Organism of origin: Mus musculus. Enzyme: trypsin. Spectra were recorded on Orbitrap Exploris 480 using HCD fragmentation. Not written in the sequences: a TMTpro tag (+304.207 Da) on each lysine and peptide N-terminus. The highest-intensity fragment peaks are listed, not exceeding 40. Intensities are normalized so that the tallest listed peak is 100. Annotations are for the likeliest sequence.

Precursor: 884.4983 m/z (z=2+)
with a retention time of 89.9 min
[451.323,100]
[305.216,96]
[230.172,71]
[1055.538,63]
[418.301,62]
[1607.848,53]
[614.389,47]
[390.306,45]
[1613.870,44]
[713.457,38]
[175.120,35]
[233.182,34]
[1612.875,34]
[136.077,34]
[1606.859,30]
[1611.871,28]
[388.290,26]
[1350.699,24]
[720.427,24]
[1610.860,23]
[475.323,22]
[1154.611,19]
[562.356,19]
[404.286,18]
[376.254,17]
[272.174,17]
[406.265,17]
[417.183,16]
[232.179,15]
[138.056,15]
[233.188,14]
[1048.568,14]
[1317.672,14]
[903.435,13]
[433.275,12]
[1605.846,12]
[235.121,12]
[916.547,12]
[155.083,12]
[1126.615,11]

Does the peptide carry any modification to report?
No reportable modification.

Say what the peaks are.
m/z 451.323: y1 +K
m/z 614.389: y2 +Y
m/z 713.457: y3 +V
m/z 1048.568: y6 +YGD
m/z 1350.699: y10
m/z 418.301: b1 +I
m/z 475.323: b2 +G
m/z 562.356: b3 +S
m/z 720.427: b5 +GT
m/z 1055.538: b8 +YGD
m/z 1154.611: b9 +V
m/z 1317.672: b10 +Y
m/z 390.306: a1
m/z 1126.615: a9
m/z 136.077: imm Y
m/z 305.216: intact tag

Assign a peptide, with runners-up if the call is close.
IGSGTYGDVYK
Confidence in the match: very strong, 99%